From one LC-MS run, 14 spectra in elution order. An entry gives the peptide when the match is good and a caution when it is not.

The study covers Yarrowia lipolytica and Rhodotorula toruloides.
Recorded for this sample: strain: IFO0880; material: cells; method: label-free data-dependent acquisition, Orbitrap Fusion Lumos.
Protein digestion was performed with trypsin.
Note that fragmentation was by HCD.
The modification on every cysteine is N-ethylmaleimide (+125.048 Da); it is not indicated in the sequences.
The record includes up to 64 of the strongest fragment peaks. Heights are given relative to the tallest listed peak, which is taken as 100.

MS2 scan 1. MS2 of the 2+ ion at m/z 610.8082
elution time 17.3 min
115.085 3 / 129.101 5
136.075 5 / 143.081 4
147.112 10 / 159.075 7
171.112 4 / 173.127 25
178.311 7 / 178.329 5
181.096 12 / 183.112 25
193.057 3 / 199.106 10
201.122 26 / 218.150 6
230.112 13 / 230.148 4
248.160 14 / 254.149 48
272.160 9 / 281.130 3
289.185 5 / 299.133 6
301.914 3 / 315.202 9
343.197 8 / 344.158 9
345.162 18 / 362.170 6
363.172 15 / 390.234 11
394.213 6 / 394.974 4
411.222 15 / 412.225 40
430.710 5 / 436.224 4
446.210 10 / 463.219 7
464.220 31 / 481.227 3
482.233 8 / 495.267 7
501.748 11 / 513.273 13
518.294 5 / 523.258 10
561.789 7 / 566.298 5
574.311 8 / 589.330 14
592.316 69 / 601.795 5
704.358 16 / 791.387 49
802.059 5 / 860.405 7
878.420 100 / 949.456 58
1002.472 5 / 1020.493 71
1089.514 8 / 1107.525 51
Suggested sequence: ISAASSDAQTAAK
Confidence: almost certain
Theoretical neutral mass: 1219.6044 Da
Backbone bonds with an ion: 12 of 12
Annotation: 115.085 [internal AA-CO], 129.101 [y1-H2O], 143.081 [internal AA], 147.112 [y1], 159.075 [internal SA], 173.127 [a2], 183.112 [b2-H2O], 201.122 [b2], 218.150 [y2], 230.112 [internal QT], 254.149 [b3-H2O], 272.160 [b3], 289.185 [y3], 315.202 [a4], 343.197 [b4], 390.234 [y4], 430.710 [y9-H2O 2+], 501.748 [y11-H2O 2+], 518.294 [y5], 589.330 [y6], 704.358 [y7], 791.387 [y8], 860.405 [y9-H2O], 878.420 [y9], 949.456 [y10], 1020.493 [y11], 1089.514 [y12-H2O], 1107.525 [y12]

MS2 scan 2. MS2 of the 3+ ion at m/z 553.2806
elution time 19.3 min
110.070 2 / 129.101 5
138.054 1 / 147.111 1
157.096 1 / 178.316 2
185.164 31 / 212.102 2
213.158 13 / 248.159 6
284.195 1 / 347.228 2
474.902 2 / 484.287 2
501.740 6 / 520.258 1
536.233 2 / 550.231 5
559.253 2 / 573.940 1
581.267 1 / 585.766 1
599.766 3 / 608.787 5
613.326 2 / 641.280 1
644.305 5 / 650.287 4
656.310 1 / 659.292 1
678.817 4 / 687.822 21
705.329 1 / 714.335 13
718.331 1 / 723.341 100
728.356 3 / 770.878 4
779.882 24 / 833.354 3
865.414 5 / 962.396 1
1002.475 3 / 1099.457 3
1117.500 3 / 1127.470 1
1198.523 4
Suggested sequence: VLASAVDHHDEHVTK
Confidence: almost certain
Theoretical neutral mass: 1656.8220 Da
Backbone bonds with an ion: 14 of 14
Annotation: 110.070 [immonium H], 129.101 [y1-H2O], 147.111 [y1], 185.164 [a2], 213.158 [b2], 248.159 [y2], 284.195 [b3], 347.228 [y3], 484.287 [y4], 501.740 [y8 2+], 520.258 [y14 3+], 559.253 [y9 2+], 608.787 [y10 2+], 613.326 [y5], 644.305 [y11 2+], 656.310 [b12 2+], 678.817 [y12-H2O 2+], 687.822 [y12 2+], 714.335 [y13-H2O 2+], 723.341 [y13 2+], 728.356 [y6], 770.878 [y14-H2O 2+], 779.882 [y14 2+], 865.414 [y7], 1002.475 [y8], 1117.500 [y9]

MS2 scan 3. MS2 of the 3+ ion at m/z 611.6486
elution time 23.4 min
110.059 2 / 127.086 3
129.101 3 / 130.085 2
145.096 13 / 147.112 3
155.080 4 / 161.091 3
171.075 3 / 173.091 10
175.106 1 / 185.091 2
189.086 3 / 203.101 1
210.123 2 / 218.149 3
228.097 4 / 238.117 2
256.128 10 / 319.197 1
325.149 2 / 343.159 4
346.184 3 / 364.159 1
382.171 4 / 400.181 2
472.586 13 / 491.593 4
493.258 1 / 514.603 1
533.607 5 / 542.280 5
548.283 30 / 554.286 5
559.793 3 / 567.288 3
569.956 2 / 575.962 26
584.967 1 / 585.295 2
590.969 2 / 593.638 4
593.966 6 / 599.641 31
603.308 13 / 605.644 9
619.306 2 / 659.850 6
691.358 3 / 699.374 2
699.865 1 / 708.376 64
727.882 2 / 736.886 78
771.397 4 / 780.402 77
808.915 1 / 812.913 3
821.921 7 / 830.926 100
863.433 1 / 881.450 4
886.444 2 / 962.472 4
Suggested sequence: ATTSGPISRPSSPTSSTAK
Confidence: almost certain
Theoretical neutral mass: 1831.9276 Da
Backbone bonds with an ion: 14 of 18
Annotation: 129.101 [y1-H2O], 130.085 [y1-NH3], 145.096 [a2], 147.112 [y1], 155.080 [b2-H2O], 161.091 [internal TS-CO], 171.075 [internal TS-H2O], 173.091 [b2], 175.106 [internal TT-CO], 185.091 [internal PS], 189.086 [internal TS], 203.101 [internal TT], 218.149 [y2], 256.128 [b3-H2O], 319.197 [y3], 343.159 [b4-H2O], 346.184 [y7 2+], 400.181 [b5-H2O], 493.258 [y5], 554.286 [y17 3+], 559.793 [y11 2+], 603.308 [y12 2+], 605.644 [precursor-H2O 3+], 659.850 [y13 2+], 691.358 [y7], 699.374 [y14-H2O 2+], 699.865 [y14-NH3 2+], 708.376 [y14 2+], 727.882 [y15-H2O 2+], 736.886 [y15 2+], 771.397 [y16-H2O 2+], 780.402 [y16 2+], 821.921 [y17-H2O 2+], 830.926 [y17 2+], 881.450 [y18 2+], 962.472 [y10]

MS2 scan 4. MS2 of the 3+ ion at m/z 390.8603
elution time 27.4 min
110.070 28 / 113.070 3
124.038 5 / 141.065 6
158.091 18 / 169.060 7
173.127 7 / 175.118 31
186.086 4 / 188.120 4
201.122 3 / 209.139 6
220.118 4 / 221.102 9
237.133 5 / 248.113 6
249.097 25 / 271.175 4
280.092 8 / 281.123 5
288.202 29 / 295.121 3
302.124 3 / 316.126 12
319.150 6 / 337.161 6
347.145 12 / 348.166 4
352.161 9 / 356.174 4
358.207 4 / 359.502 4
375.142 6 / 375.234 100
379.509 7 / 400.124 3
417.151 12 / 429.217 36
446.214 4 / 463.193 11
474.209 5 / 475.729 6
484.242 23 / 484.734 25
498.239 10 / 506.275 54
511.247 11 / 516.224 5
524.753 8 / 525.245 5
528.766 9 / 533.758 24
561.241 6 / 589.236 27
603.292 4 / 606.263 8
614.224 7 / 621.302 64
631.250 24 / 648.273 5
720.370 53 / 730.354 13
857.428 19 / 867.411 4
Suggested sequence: NAQHVDMSIR
Confidence: almost certain
Theoretical neutral mass: 1169.5611 Da
Backbone bonds with an ion: 9 of 9
Annotation: 110.070 [immonium H], 158.091 [a2], 169.060 [b2-NH3], 173.127 [internal SI-CO], 175.118 [y1], 186.086 [b2], 188.120 [y3 2+], 201.122 [internal SI], 209.139 [internal HV-CO], 237.133 [internal HV], 271.175 [y2-NH3], 288.202 [y2], 337.161 [internal AQH], 352.161 [internal HVD], 358.207 [y3-NH3], 375.234 [y3], 429.217 [y7 2+], 484.242 [y8-H2O 2+], 484.734 [y8-NH3 2+], 506.275 [y4], 528.766 [y9 2+], 603.292 [y5-H2O], 621.302 [y5], 648.273 [b6-NH3], 720.370 [y6], 857.428 [y7]

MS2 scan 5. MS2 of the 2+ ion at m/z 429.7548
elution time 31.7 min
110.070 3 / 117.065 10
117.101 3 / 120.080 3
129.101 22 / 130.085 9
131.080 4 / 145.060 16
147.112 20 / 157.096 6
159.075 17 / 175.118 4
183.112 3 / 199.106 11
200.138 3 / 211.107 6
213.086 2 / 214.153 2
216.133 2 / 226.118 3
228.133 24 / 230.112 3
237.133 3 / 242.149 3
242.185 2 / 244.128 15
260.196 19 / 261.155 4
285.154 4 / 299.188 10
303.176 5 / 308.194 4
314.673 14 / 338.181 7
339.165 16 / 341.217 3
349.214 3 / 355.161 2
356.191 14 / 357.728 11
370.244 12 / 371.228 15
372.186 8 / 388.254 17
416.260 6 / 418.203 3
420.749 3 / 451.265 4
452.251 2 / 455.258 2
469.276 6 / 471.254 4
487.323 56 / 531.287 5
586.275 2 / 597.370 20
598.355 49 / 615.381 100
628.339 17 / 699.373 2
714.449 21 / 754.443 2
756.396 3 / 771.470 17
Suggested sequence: SGVQVQIK
Confidence: almost certain
Theoretical neutral mass: 857.4971 Da
Backbone bonds with an ion: 7 of 7
Annotation: 117.065 [a2], 129.101 [y1-H2O], 130.085 [y1-NH3], 145.060 [b2], 147.112 [y1], 157.096 [internal GV], 200.138 [internal VQ-CO], 214.153 [internal QI-CO], 216.133 [a3], 226.118 [b3-H2O], 228.133 [internal VQ], 242.149 [internal QI], 242.185 [y2-H2O], 244.128 [b3], 260.196 [y2], 285.154 [internal GVQ], 308.194 [y5 2+], 341.217 [internal VQI], 349.214 [y6-NH3 2+], 355.161 [b4-NH3], 356.191 [internal QVQ], 357.728 [y6 2+], 370.244 [y3-H2O], 371.228 [y3-NH3], 372.186 [b4], 388.254 [y3], 420.749 [precursor-H2O 2+], 455.258 [internal VQVQ], 469.276 [internal QVQI], 471.254 [b5], 487.323 [y4], 598.355 [y5-NH3], 615.381 [y5], 714.449 [y6], 754.443 [y7-NH3], 771.470 [y7]

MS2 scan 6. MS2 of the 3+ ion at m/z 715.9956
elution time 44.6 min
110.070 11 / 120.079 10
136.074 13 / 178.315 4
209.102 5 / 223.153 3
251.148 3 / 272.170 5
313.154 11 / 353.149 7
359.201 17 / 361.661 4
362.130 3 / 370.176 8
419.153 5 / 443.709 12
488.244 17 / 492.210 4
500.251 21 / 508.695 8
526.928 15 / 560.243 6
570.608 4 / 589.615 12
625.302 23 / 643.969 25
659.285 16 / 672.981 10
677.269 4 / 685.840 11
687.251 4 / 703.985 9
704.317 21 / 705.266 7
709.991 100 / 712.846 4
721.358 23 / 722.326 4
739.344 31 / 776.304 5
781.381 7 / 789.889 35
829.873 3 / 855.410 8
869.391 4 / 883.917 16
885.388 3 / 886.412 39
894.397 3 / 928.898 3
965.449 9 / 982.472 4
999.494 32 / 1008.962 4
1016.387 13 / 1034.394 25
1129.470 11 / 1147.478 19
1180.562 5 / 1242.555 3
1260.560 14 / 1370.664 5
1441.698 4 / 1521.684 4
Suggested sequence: ESYGMHASNGILFNHESPR
Confidence: almost certain
Theoretical neutral mass: 2144.9698 Da
Backbone bonds with an ion: 15 of 18
Annotation: 110.070 [immonium H], 120.079 [immonium F], 136.074 [immonium Y], 209.102 [internal HA], 272.170 [y2], 313.154 [y5 2+], 359.201 [y3], 361.661 [y6-NH3 2+], 362.130 [b3-H2O], 370.176 [y6 2+], 419.153 [b4-H2O], 443.709 [y7 2+], 488.244 [y4], 500.251 [y8 2+], 508.695 [b10-H2O 2+], 589.615 [y16 3+], 625.302 [y5], 643.969 [y17 3+], 672.981 [y18 3+], 677.269 [a6], 685.840 [y12 2+], 687.251 [b6-H2O], 704.317 [b13 2+], 705.266 [b6], 709.991 [precursor-H2O 3+], 712.846 [y13-NH3 2+], 721.358 [y13 2+], 739.344 [y6], 776.304 [b7], 781.381 [y14-NH3 2+], 789.889 [y14 2+], 829.873 [b15 2+], 855.410 [y15 2+], 869.391 [y7-NH3], 883.917 [y16 2+], 885.388 [b16-H2O 2+], 886.412 [y7], 894.397 [b16 2+], 928.898 [b17-H2O 2+], 965.449 [y17 2+], 982.472 [y8-NH3], 999.494 [y8], 1008.962 [y18 2+], 1016.387 [b10-H2O], 1034.394 [b10], 1129.470 [b11-H2O], 1147.478 [b11], 1242.555 [b12-H2O], 1260.560 [b12], 1370.664 [y12], 1441.698 [y13], 1521.684 [b14]

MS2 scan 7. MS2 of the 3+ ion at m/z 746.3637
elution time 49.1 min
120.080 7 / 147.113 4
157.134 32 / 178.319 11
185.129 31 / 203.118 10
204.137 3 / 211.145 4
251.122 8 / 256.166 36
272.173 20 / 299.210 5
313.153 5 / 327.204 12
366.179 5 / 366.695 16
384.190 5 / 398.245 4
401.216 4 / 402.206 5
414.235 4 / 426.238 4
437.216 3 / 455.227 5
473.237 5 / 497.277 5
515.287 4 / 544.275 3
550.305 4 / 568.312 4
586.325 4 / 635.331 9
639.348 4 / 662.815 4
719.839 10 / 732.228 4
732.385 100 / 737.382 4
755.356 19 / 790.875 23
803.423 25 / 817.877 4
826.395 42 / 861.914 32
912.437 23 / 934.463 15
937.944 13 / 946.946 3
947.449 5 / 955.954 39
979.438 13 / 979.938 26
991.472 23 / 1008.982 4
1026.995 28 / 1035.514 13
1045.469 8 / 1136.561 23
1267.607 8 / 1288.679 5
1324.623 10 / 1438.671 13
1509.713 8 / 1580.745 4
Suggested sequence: ALAASTAAAANGMTTMAPPHEPR
Confidence: almost certain
Theoretical neutral mass: 2236.0729 Da
Backbone bonds with an ion: 19 of 22
Annotation: 157.134 [a2], 185.129 [b2], 256.166 [b3], 272.173 [y2], 299.210 [a4], 327.204 [b4], 366.695 [y6 2+], 384.190 [y3-NH3], 401.216 [y3], 414.235 [b5], 497.277 [b6-H2O], 515.287 [b6], 568.312 [b7-H2O], 586.325 [b7], 635.331 [y5], 639.348 [b8-H2O], 662.815 [y12 2+], 719.839 [y13 2+], 732.385 [y6], 755.356 [y14 2+], 790.875 [y15 2+], 803.423 [y7], 817.877 [y16-NH3 2+], 826.395 [y16 2+], 861.914 [y17 2+], 912.437 [y18 2+], 934.463 [y8], 946.946 [y19-H2O 2+], 947.449 [y19-H2O 2+ iso1], 955.954 [y19 2+], 991.472 [y20 2+], 1026.995 [y21 2+], 1035.514 [y9], 1136.561 [y10], 1267.607 [y11], 1324.623 [y12], 1438.671 [y13], 1509.713 [y14], 1580.745 [y15]

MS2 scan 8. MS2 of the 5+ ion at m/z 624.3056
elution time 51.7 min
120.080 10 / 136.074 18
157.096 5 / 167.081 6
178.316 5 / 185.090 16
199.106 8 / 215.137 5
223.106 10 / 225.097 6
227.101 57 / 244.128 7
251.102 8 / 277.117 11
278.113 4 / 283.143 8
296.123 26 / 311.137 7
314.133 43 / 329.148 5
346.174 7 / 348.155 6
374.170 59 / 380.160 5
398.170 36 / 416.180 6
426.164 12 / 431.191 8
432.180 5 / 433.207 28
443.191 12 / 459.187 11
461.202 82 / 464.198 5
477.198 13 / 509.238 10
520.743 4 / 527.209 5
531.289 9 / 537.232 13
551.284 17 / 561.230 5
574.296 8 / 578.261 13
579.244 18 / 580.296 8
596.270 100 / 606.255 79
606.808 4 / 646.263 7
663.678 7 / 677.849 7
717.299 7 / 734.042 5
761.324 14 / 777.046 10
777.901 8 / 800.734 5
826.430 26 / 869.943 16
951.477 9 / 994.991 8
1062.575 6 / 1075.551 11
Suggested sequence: SSSHFSQPSLASYSPSLAAHPEPEHTIPR
Confidence: highly likely
Theoretical neutral mass: 3116.4952 Da
Backbone bonds with an ion: 9 of 28
Annotation: 120.080 [immonium F], 136.074 [immonium Y], 464.198 [b9-H2O 2+], 520.743 [b10-H2O 2+], 551.284 [y15 3+], 580.296 [y16 3+], 606.808 [y10 2+], 677.849 [y12 2+], 761.324 [b7], 777.901 [y14 2+], 826.430 [y15 2+], 869.943 [y16 2+], 951.477 [y17 2+], 994.991 [y18 2+], 1075.551 [y9]

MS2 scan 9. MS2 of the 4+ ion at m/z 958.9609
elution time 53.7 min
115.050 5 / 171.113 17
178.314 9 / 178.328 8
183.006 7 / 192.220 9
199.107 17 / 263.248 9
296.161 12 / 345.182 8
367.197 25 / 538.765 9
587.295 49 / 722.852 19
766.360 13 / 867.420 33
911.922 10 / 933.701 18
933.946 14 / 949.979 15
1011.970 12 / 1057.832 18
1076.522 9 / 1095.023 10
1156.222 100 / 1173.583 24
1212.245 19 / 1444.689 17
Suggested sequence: TPPAPPTPPGQPHTTYQSFADLSPSSPPPHSNGSPGAR
Confidence: about even
Annotation: 171.113 [a2], 199.107 [b2], 296.161 [b3], 367.197 [b4], 538.765 [y11 2+], 587.295 [y12 2+], 722.852 [y15 2+], 766.360 [y16 2+], 933.701 [y37 4+], 933.946 [y37 4+ iso1], 1057.832 [y31 3+], 1076.522 [y11], 1095.023 [b21 2+], 1156.222 [y34 3+], 1173.583 [y12], 1212.245 [y36 3+], 1444.689 [y15]

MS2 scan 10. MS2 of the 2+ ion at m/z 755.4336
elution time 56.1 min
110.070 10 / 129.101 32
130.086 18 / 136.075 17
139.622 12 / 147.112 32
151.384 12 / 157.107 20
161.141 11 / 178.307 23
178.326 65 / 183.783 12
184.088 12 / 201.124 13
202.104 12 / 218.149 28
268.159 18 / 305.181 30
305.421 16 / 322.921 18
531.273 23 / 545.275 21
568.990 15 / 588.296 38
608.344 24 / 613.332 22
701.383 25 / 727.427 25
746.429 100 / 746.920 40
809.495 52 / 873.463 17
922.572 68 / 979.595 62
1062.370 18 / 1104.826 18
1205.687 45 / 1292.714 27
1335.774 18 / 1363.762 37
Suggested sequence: RPLLLSEIGPESAK
Confidence: highly likely
Theoretical neutral mass: 1508.8562 Da
Backbone bonds with an ion: 6 of 13
Annotation: 129.101 [y1-H2O], 130.086 [y1-NH3], 147.112 [y1], 201.124 [y2-NH3], 218.149 [y2], 305.181 [y3], 531.273 [y5], 588.296 [y6], 701.383 [y7], 746.429 [precursor-H2O 2+], 746.920 [precursor-NH3 2+], 809.495 [b7], 922.572 [b8], 979.595 [b9], 1205.687 [b11], 1292.714 [b12], 1335.774 [y13-H2O], 1363.762 [b13]

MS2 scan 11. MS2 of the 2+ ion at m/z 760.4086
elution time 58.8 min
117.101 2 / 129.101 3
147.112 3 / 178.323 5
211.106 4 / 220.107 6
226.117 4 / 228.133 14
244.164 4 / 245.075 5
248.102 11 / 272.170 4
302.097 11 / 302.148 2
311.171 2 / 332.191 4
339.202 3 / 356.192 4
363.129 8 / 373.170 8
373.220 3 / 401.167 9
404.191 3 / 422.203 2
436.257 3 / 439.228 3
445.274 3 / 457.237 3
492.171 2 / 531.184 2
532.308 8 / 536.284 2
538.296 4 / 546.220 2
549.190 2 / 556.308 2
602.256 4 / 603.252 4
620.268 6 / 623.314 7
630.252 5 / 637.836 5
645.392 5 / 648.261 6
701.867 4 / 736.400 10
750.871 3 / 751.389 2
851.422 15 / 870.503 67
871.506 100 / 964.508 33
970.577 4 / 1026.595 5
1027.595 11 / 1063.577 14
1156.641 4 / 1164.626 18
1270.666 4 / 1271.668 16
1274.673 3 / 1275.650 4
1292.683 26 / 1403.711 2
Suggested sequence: VQQTVIDLSYTPR
Confidence: almost certain
Theoretical neutral mass: 1518.8042 Da
Backbone bonds with an ion: 10 of 12
Annotation: 211.106 [b2-NH3], 228.133 [b2], 272.170 [y2], 356.192 [b3], 373.220 [y3], 439.228 [b4-H2O], 457.237 [b4], 536.284 [y4], 538.296 [b5-H2O], 556.308 [b5], 623.314 [y5], 637.836 [y11-H2O 2+], 701.867 [y12-H2O 2+], 736.400 [y6], 851.422 [y7], 964.508 [y8], 1063.577 [y9], 1164.626 [y10], 1274.673 [y11-H2O], 1275.650 [y11-NH3], 1292.683 [y11], 1403.711 [y12-NH3]

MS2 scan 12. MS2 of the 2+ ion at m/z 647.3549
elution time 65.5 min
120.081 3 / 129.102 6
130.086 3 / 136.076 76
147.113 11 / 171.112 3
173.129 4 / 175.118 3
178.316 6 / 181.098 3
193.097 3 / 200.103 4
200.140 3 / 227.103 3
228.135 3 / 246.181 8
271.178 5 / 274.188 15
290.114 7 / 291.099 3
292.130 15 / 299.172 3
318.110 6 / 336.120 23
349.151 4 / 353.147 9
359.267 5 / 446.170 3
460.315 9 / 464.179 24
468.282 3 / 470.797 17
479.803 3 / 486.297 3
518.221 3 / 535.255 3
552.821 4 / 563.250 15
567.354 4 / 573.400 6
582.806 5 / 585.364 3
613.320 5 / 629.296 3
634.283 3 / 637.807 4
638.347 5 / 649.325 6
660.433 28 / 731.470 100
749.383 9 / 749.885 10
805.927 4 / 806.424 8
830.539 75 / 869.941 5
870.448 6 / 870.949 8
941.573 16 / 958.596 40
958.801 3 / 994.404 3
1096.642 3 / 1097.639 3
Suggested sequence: DGYQVASLTLVK
Confidence: almost certain
Theoretical neutral mass: 1292.6976 Da
Backbone bonds with an ion: 9 of 11
Annotation: 129.102 [y1-H2O], 130.086 [y1-NH3], 136.076 [immonium Y], 147.113 [y1], 171.112 [internal VA], 200.140 [internal QV-CO], 228.135 [internal QV], 246.181 [y2], 292.130 [internal YQ], 299.172 [internal QVA], 318.110 [b3-H2O], 336.120 [b3], 349.151 [internal GYQ], 359.267 [y3], 446.170 [b4-H2O], 460.315 [y4], 464.179 [b4], 470.797 [y9-H2O 2+], 479.803 [y9 2+], 535.255 [a5], 552.821 [y10-NH3 2+], 563.250 [b5], 573.400 [y5], 634.283 [b6], 660.433 [y6], 731.470 [y7], 830.539 [y8], 941.573 [y9-NH3], 958.596 [y9]

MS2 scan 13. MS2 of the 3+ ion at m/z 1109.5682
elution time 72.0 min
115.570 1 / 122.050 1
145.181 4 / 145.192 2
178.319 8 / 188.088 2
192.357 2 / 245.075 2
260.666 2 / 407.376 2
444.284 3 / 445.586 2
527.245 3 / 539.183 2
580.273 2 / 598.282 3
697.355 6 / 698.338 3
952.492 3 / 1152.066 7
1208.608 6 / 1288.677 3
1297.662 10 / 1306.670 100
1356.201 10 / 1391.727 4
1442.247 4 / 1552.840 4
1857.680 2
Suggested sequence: ESLNTAVPVLSTSTGTTDSSVTLLDHQQPTVK
Confidence: highly likely
Theoretical neutral mass: 3325.6889 Da
Backbone bonds with an ion: 9 of 31
Annotation: 444.284 [y4], 527.245 [b5-H2O], 598.282 [b6-H2O], 697.355 [b7-H2O], 698.338 [b7-NH3], 952.492 [y8], 1152.066 [y22 2+], 1208.608 [y23 2+], 1297.662 [y25-H2O 2+], 1306.670 [y25 2+], 1356.201 [y26 2+], 1391.727 [y27 2+], 1442.247 [y28 2+], 1552.840 [y14]

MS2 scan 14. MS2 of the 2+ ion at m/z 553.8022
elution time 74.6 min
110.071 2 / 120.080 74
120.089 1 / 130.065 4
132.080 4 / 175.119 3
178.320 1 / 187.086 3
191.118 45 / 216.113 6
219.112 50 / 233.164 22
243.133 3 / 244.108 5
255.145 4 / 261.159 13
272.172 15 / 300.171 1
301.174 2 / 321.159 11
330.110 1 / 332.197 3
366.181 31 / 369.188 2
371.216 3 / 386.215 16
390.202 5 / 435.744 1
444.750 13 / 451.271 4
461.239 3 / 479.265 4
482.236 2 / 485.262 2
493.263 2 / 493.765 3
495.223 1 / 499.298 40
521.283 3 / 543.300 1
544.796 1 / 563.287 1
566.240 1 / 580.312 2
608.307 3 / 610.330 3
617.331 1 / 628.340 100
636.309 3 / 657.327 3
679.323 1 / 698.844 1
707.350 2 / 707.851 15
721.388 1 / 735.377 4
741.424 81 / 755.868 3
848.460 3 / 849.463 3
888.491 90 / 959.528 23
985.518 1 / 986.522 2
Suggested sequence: FAFLELNPR
Confidence: almost certain
Theoretical neutral mass: 1105.5920 Da
Backbone bonds with an ion: 8 of 8
Annotation: 120.080 [immonium F], 175.119 [y1], 191.118 [a2], 219.112 [b2], 233.164 [internal FL-CO], 243.133 [internal LE], 255.145 [y2-NH3], 261.159 [internal FL], 272.172 [y2], 332.197 [internal AFL], 366.181 [b3], 369.188 [y3-NH3], 371.216 [y6 2+], 386.215 [y3], 390.202 [internal FLE], 435.744 [y7-H2O 2+], 444.750 [y7 2+], 451.271 [a4], 461.239 [internal AFLE], 479.265 [b4], 499.298 [y4], 544.796 [precursor-H2O 2+], 580.312 [a5], 608.307 [b5], 610.330 [y5-H2O], 628.340 [y5], 721.388 [b6], 741.424 [y6], 888.491 [y7], 959.528 [y8]